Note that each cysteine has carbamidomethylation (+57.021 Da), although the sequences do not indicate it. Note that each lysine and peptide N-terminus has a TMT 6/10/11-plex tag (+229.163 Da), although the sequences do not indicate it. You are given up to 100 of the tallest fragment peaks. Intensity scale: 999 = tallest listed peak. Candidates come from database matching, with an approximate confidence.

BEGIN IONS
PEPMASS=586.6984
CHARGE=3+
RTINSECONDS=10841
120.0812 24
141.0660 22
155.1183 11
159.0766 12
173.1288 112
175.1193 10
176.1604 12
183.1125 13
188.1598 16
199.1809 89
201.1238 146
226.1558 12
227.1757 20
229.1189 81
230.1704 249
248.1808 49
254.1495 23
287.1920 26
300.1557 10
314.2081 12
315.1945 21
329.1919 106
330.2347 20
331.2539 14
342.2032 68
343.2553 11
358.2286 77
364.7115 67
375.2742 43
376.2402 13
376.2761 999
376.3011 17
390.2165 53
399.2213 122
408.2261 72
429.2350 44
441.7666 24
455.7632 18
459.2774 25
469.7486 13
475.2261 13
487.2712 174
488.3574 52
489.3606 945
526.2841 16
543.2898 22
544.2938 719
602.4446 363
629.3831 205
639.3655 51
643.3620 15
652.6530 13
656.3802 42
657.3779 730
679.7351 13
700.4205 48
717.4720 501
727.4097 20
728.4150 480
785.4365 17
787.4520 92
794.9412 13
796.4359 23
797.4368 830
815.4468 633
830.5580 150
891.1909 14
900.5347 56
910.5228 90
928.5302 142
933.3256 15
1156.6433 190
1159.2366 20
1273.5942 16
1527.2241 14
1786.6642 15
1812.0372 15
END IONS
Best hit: GAEGLASLLDILK
Confidence in the match: firm
Modified residues: only the fixed ones; Monoisotopic mass: 1757.0704 Da; Matched intensity: 88%; Taxon: Homo sapiens; Precursor neutral mass: 1757.073 Da; Peptide ends: one end was not made by the enzyme
Assignments: 376.2761 y1+ | 489.3606 y2+ | 797.4368 b7-H2O+ | 657.3779 b5+ | 544.2938 b4+ | 815.4468 b7+ | 717.4720 y4+ | 728.4150 b6+ | 602.4446 y3+ | 230.1704 whole tag | 629.3831 a5+ | 1156.6433 b10+ | 487.2712 b3+ | 830.5580 y5+ | 201.1238 internal SL | 928.5302 b8+ | 173.1288 internal SL-CO | 787.4520 a7+ | 910.5228 b8-H2O+ | 199.1809 internal LL-CO | 229.1189 internal LD | 358.2286 b2+ | 342.2032 internal LLD | 900.5347 a8+ | 639.3655 b5-H2O+ | 700.4205 a6+ | 429.2350 internal SLLD | 287.1920 b1+ | 459.2774 a3+ | 141.0660 internal AS-H2O | 227.1757 internal LL | 330.2347 a2+ | 526.2841 b4-H2O+ | 183.1125 internal SL-H2O | 314.2081 internal SLL | 159.0766 internal AS | 300.1557 internal EGL

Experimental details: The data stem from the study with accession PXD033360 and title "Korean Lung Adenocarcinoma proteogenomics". The sample was obtained from Homo sapiens. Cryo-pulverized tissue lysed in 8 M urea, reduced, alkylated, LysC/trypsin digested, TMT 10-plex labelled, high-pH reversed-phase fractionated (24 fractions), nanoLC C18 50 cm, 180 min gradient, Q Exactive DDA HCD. Experimental condition: material: lung tissue; clinical group: never-smoker lung adenocarcinoma without EGFR or ALK alteration; extract: tryptic peptides, high-pH reversed-phase fraction, global proteome; fraction: 21. Cleaved with trypsin. Mass spectrometer Q Exactive, fragmentation HCD.